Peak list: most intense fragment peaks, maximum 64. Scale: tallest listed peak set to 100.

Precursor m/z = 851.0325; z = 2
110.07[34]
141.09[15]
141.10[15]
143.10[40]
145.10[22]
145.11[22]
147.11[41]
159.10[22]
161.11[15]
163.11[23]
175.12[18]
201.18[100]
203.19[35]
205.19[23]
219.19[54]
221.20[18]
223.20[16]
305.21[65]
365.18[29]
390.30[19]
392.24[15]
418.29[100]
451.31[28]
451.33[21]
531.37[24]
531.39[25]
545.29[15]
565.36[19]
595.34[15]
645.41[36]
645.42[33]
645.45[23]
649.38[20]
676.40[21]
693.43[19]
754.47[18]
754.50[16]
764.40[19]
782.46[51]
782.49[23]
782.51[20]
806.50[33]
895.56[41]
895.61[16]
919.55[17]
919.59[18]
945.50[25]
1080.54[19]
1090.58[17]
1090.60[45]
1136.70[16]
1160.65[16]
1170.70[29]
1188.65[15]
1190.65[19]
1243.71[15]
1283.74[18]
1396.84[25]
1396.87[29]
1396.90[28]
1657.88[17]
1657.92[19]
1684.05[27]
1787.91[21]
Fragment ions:
451.33,y_1
565.36,y_2
693.43,y_3
806.50,y_4
919.59,y_5
1170.70,y_7
418.29,b_1
531.37,b_2
645.42,b_3
782.49,b_4
895.56,b_5
1136.70,b_7
676.40,y_3-NH3
390.30,a_1
110.07,H immonium
ID: [iTRAQ8plex]-ILNHLIQNK[iTRAQ8plex]
Estimated probability: 0.99
Modified residues: an iTRAQ 8-plex tag on the N-terminus and an iTRAQ 8-plex tag on K9
Formula: C63[13C]14H133N21[15N]2O19
Mass error: -3.2 ppm
Bond coverage: 8 of 8
Observed mass: 1700.050 Da

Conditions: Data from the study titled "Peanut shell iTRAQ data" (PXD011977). The sample comes from Arachis hypogaea. The sample: run type: fraction series; material: shell; extract: high-pH reversed-phase peptide fraction; itraq channels: mixed treatment conditions. Enzyme used for proteolysis: trypsin. Mass spectrometer: TripleTOF 5600.